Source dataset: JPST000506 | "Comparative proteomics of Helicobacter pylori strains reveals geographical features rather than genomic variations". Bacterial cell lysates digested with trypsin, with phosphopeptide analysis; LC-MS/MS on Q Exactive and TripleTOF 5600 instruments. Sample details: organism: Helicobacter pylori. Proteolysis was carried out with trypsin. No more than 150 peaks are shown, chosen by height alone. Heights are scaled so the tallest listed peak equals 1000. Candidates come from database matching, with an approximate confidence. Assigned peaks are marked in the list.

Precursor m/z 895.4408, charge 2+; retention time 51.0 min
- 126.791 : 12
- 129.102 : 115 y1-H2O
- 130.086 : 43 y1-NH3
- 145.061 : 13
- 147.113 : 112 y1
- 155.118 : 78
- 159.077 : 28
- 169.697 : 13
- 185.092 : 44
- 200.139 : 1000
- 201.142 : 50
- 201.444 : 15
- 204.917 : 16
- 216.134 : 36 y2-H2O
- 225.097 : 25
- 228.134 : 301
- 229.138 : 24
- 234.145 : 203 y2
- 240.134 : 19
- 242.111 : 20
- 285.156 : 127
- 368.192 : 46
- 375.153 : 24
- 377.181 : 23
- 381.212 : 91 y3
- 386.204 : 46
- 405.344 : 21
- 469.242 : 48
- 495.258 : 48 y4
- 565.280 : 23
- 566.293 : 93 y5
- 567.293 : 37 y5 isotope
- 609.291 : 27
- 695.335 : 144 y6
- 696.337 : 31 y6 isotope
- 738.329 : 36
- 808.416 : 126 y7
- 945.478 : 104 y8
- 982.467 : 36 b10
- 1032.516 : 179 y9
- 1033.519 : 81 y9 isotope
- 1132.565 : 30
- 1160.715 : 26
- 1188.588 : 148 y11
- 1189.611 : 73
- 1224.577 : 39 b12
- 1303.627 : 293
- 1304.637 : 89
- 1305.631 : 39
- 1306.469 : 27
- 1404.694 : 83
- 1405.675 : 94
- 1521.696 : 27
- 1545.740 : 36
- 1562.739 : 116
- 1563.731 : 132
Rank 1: DISATNGVSHLEANFSK
Est. probability: 99%
Mods: none; Chemical formula: C76H120N22O28; Precursor error: +1.6 ppm; Explained intensity: 35%; Cleavages seen: 10 of 16; Source protein: CagA protein (cagA, E0WIG4); Species: Helicobacter pylori; Order not shown by the fragments: D1-N6, G7-V8